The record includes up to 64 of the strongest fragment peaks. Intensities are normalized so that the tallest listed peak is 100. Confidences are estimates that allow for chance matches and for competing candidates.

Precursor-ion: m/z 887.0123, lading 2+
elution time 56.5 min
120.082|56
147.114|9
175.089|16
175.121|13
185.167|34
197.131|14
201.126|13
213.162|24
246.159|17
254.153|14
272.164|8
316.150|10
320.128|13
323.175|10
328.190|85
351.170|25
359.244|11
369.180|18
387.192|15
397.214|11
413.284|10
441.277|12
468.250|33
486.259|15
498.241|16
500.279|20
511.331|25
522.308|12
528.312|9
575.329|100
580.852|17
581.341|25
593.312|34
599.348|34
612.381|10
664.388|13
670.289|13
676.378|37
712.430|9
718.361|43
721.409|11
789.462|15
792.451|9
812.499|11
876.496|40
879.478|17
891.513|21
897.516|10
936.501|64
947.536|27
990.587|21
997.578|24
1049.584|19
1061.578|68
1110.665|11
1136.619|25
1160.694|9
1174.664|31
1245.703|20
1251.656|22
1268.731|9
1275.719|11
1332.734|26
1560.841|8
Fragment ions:
m/z 147.114: y1
m/z 575.329: y5
m/z 676.378: y6
m/z 789.462: y7
m/z 876.496: y8
m/z 947.536: y9
m/z 1061.578: y10
m/z 1174.664: y11
m/z 1245.703: y12
m/z 1332.734: y13
m/z 1560.841: y15
m/z 213.162: b2
m/z 328.190: b3
m/z 441.277: b4
m/z 528.312: b5
m/z 599.348: b6
m/z 712.430: b7
m/z 897.516: b9
m/z 511.331: y5-CH4SO
m/z 612.381: y6-CH4SO
m/z 812.499: y8-CH4SO
m/z 997.578: y10-CH4SO
m/z 1110.665: y11-CH4SO
m/z 1268.731: y13-CH4SO
m/z 581.341: b6-H2O
m/z 185.167: a2
m/z 413.284: a4
m/z 201.126: internal LS
m/z 254.153: internal LSA-H2O
m/z 272.164: internal LSA
m/z 387.192: internal DLSA
Sequence: IVDLSAINASLTPAM[Oxidation]IK - high
Modified residues: oxidation on M15; Molecular formula: C78H137N19O25S; Intensity explained: 54%; Bond coverage: 12 of 16; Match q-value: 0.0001; Species: Leuconostoc gelidum; Order not shown by the fragments: I1-V2, P13-I16

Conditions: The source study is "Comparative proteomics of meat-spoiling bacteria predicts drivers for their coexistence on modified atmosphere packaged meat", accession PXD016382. Recorded for this sample: material: bacterial cells; medium: meat simulation medium; time: exponential growth phase. Digestion enzyme: trypsin. Precursors were fragmented using HCD; instrument: Q Exactive HF-X.